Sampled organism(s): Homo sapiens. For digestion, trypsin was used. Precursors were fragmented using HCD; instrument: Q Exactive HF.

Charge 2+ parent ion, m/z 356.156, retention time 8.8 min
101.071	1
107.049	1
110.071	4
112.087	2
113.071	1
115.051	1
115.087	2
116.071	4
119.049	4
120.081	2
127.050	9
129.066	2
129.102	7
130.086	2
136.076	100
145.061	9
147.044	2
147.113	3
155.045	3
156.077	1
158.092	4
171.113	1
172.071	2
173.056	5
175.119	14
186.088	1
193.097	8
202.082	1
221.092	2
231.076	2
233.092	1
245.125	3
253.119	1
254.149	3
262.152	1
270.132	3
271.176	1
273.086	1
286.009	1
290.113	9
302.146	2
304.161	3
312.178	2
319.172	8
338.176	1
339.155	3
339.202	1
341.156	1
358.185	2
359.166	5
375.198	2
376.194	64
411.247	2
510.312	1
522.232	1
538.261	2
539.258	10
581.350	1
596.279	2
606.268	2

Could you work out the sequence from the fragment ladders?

Precursor record: m/z 356.156 | charge 2+ | neutral mass 710.297 Da.

y-ion ladder, read starting at the C-terminus, from H2O plus a proton (19.018):
y1 175.119: +156.101 = R
y2 262.152: +87.033 = S
y3 319.172: +57.020 = G
y4 376.194: +57.022 = G
y5 539.258: +163.064 = Y
y6 596.279: +57.021 = G
From the last y ion to the intact peptide (MH+): 115.03 = D

The sequence assigned to this spectrum is DGYGGSR, and its computed mass is 710.298 Da.

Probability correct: 0.99
Fragment ions:
imm. R-NH3 112.087
int GG 115.051
imm. Y 136.076
a2 145.061
b2-H2O 155.045
y1-NH3 158.092
b2 173.056
y1 175.119
int GY-CO 193.097
int GGS 202.082
int GY 221.092
y2-NH3 245.125
y2 262.152
y5 2+ 270.132
y3-NH3 302.146
y3 319.172
y4-H2O 358.185
y4-NH3 359.166
y4 376.194
y5-NH3 522.232
y5 539.258
y6 596.279